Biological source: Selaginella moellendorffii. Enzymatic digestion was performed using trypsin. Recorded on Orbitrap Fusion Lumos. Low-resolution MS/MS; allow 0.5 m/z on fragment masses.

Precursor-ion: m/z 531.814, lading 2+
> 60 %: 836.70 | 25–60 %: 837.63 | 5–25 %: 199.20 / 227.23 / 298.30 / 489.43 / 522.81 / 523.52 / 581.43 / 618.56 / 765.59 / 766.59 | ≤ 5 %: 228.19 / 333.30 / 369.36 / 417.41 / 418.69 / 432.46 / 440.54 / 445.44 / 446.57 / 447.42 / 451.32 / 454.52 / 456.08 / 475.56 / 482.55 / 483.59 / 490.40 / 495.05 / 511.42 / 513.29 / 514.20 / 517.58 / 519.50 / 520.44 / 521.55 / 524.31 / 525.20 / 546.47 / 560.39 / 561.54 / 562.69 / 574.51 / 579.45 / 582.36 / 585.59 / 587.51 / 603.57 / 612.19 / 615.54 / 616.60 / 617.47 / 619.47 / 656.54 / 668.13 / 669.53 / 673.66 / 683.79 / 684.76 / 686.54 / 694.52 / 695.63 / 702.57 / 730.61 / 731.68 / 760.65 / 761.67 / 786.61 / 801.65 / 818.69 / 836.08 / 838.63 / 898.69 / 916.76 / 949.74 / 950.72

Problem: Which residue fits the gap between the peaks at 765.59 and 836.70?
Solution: Difference 71.11, in line with alanine (A) (residue mass 71.04).

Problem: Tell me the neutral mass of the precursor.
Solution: 1061.613 Da, calculated as (m/z − 1.00728) × 2.

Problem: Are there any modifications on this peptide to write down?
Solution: No, none.

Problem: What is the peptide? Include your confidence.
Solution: LLAFEGVSVK - secure

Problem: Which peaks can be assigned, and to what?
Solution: {"199.20": "a_2", "227.23": "b_2", "298.30": "b_3", "333.30": "y_3", "417.41": "a_4", "445.44": "b_4", "475.56": "y_9++", "489.43": "y_5", "490.40": "y_5 M+1", "522.81": "p-H2O++", "574.51": "b_5", "618.56": "y_6", "619.47": "y_6 M+1", "730.61": "b_7", "731.68": "b_7 M+1", "765.59": "y_7", "766.59": "y_7 M+1", "836.70": "y_8", "837.63": "y_8 M+1", "949.74": "y_9", "950.72": "y_9 M+1"}